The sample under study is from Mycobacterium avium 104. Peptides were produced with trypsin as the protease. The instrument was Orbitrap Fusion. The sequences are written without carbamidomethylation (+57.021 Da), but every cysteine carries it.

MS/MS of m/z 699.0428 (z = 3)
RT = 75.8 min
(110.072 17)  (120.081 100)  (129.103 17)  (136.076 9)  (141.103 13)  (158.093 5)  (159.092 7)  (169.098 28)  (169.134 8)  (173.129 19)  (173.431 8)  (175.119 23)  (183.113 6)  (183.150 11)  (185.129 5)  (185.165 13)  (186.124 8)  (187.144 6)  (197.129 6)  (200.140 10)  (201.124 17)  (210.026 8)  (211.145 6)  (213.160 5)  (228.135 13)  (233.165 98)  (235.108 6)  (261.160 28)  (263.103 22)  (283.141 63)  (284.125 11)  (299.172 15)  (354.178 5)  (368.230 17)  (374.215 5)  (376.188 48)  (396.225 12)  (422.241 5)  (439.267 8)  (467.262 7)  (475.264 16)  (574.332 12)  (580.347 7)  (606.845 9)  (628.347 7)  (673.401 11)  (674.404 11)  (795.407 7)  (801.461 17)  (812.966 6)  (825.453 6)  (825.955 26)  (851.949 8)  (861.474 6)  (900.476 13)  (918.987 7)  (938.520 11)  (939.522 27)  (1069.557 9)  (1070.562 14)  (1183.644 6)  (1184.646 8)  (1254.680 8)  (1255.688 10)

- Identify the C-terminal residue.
  Arginine, symbol R.

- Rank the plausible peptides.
  LFDAPANIALMHQVVTAQR
Estimated confidence: firm

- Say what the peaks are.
  110.072  Imm-H
120.081  Imm-F
141.103  internal-AP-28
158.093  y1-17
169.098  internal-AP
173.129  internal-VT-28
175.119  y1
183.113  internal-VT-18
185.129  internal-IA
200.140  internal-NI-28
201.124  internal-VT
228.135  internal-NI
233.165  a2
235.108  internal-FD-28
261.160  b2
263.103  internal-FD
283.141  internal-PAN
284.125  internal-DAP
299.172  internal-ANI
354.178  internal-APAN
374.215  y3
376.188  b3
396.225  internal-PANI
467.262  internal-PANIA
475.264  y4
574.332  y5
580.347  internal-PANIAL
673.401  y6
801.461  y7
938.520  y8
1069.557  y9

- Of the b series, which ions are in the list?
  b2 and b3.